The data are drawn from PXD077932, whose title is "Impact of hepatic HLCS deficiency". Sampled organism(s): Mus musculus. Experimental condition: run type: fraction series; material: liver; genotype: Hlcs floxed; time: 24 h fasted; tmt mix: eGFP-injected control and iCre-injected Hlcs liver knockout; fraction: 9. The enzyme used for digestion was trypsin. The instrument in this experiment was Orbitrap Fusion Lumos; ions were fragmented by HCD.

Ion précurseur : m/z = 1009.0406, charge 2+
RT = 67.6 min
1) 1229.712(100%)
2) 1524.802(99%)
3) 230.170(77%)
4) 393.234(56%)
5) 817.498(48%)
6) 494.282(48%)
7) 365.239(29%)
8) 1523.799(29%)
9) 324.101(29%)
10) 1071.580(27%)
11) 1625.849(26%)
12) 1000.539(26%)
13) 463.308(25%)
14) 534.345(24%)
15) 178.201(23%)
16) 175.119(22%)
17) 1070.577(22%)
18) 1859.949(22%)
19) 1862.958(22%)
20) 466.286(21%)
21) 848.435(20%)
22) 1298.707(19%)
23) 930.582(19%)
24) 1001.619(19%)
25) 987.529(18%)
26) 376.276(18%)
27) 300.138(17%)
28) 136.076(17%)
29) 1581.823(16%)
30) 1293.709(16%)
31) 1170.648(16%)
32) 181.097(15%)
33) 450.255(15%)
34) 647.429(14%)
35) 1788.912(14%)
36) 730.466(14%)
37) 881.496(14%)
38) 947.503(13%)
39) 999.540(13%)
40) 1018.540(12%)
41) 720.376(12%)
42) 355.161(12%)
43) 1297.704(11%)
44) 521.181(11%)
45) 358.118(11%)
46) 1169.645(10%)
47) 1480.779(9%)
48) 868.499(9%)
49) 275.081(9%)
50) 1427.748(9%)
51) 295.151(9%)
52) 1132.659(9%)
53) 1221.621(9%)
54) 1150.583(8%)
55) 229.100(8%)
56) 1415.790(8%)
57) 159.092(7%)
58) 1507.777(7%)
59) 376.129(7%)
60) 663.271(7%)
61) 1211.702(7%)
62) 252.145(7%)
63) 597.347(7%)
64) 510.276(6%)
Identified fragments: 175.119 [y1], 597.347 [y5], 868.499 [y8], 999.540 [y9], 1070.577 [y10], 1169.645 [y11], 1297.704 [y12], 1523.799 [y14], 393.234 [b1], 494.282 [b2], 720.376 [b4], 848.435 [b5], 947.503 [b6], 1018.540 [b7], 295.151 [y2-NH3], 365.239 [a1], 466.286 [a2], 355.161 [int. PEQ], 136.076 [immonium Y], 230.170 [intact tag], 1071.580 [y10 isotope]
Shortlist:
* [TMT6plex]-YTPEQVAMATVTALHR [confident, 99%]
Molecular formula: C86[13C]4H146N23[15N]O26S
Share of listed intensity explained: 37%
Bonds covered: 9 of 15
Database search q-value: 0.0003
From protein: Fructose-bisphosphate aldolase B (Aldob, Q91Y97)
Residues: 244-259
Taxon: Mus musculus